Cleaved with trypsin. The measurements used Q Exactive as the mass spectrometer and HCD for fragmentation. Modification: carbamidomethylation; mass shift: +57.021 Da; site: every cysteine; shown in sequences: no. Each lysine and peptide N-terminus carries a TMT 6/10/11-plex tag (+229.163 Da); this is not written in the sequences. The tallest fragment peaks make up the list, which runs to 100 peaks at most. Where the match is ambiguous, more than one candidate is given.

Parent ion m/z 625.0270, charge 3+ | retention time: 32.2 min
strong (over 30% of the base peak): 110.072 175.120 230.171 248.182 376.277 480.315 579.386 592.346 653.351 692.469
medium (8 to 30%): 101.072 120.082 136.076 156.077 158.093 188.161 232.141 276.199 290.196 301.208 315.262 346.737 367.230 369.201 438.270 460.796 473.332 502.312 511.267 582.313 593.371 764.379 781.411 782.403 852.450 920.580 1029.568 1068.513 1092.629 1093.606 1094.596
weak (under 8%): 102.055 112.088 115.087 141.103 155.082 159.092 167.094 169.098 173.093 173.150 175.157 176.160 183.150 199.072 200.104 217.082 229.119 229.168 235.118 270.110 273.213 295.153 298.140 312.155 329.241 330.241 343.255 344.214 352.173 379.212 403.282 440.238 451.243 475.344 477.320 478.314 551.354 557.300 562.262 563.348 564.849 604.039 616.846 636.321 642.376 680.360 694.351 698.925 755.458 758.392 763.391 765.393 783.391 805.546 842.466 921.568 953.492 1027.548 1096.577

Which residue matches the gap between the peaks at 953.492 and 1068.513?
A difference of 115.021 is observed; it matches aspartate (D), residue mass 115.027.

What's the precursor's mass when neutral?
1872.059 Da; that is (m/z − 1.00728) times 3.

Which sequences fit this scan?
1) HLVLLDTAQAAAAGHR | very strong

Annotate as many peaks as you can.
101.072 is imm Q, 110.072 is imm H, 112.088 is imm R-NH3, 155.082 is int. TA-H2O, 158.093 is y1-NH3, 173.093 is int. TA, 175.120 is y1, 199.072 is int. DT-H2O, 200.104 is int. AQ, 217.082 is int. DT, 229.119 is int. LD, 230.171 is whole tag, 290.196 is b3 2+, 295.153 is y2-NH3, 346.737 is b4 2+, 352.173 is y3-NH3, 367.230 is b1, 369.201 is y3, 403.282 is b5 2+, 440.238 is y4, 460.796 is b6 2+, 480.315 is b2, 502.312 is b7-H2O 2+, 579.386 is b3, 582.313 is y6, 636.321 is y7-NH3, 653.351 is y7, 692.469 is b4, 764.379 is y8-NH3, 781.411 is y8, 805.546 is b5, 852.450 is y9, 920.580 is b6, 953.492 is y10, 1068.513 is y11

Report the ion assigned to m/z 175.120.
What appears at m/z 175.120 is y1, namely the last residue (R), charge 1+.

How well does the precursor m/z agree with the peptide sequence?
The calculated m/z equals 625.0250; accordingly, the error equals +3.1 ppm.

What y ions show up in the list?
y1, y3, y4, y6, y7, y8, y9, y10 and y11.